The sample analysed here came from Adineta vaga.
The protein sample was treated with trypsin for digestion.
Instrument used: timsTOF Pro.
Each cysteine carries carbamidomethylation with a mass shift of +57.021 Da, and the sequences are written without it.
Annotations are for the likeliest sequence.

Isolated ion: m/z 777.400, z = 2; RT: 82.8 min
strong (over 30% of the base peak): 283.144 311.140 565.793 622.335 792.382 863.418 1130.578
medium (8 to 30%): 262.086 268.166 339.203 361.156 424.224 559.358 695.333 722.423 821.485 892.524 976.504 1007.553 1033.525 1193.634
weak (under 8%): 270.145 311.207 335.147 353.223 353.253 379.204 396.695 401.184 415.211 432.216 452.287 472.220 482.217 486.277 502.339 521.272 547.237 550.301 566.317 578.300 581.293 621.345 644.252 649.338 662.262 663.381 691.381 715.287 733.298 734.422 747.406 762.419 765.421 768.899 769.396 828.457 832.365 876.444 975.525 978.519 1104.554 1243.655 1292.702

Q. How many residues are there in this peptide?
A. The peptide is 13 residues long.

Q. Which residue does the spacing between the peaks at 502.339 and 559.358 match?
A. Gap 57.019: glycine (G), residue mass 57.021.

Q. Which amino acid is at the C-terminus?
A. It is arginine (R).

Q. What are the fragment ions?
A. 262.086 b2, 361.156 b3, 401.184 int(VWD), 472.220 int(VWDA), 502.339 y4, 547.237 b4, 559.358 y5, 644.252 b5-H2O, 662.262 b5, 715.287 b6-H2O, 722.423 y6, 733.298 b6, 821.485 y7, 832.365 b7, 892.524 y8, 1007.553 y9, 1193.634 y10, 1292.702 y11

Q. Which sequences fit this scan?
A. TCVWDAVYGTLIR
Certainty: secure

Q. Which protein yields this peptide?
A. Uncharacterized protein (XAT740_LOCUS37324, A0A815Q6J0, Adineta ricciae), residues 268 to 280; the same sequence is also encoded elsewhere (other genes: 8).

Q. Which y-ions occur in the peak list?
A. y4, y5, y6, y7, y8, y9, y10 and y11.

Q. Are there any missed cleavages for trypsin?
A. None were missed.

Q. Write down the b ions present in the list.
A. b2, b3, b4, b5, b6 and b7.